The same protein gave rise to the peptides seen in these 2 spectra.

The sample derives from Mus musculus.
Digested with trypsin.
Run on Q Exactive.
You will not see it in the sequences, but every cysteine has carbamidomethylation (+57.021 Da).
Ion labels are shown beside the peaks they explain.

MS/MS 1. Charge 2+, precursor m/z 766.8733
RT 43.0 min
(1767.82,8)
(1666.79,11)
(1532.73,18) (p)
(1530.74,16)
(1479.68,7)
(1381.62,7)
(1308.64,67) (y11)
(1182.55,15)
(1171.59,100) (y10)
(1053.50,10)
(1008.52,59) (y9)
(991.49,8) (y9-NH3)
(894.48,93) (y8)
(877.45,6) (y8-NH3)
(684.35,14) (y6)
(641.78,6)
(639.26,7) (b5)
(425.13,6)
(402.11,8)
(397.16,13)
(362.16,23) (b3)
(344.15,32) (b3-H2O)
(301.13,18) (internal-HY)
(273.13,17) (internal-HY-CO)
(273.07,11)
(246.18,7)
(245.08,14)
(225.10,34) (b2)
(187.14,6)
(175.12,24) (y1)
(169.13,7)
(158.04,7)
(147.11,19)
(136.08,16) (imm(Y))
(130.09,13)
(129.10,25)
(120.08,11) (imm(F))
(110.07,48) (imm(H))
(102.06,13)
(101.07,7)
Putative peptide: SHHYNPLGSAFFR
Conf.: 99%

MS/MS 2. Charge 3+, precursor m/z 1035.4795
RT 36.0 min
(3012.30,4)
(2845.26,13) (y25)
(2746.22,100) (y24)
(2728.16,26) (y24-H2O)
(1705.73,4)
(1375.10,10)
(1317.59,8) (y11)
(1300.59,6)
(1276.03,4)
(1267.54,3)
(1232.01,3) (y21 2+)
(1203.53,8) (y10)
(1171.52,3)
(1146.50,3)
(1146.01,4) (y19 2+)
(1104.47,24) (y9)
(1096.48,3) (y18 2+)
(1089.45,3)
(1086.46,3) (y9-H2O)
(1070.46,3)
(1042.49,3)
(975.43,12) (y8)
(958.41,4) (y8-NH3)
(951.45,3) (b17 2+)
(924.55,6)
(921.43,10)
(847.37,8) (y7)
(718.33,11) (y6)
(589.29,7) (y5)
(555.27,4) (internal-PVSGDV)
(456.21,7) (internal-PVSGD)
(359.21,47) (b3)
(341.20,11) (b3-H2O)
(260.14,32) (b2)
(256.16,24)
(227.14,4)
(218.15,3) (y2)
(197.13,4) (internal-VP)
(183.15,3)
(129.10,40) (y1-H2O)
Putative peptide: MKVPVSGDVKEETEEENVEQEENQEAK
Conf.: 99%

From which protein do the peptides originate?
Nebulette (Nebl, Q0II04).

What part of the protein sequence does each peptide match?
MKVPVSGDVKEETEEENVEQEENQEAK (1-27), SHHYNPLGSAFFR (243-255).

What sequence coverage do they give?
Sequence coverage is 9% (40 of 452 residues).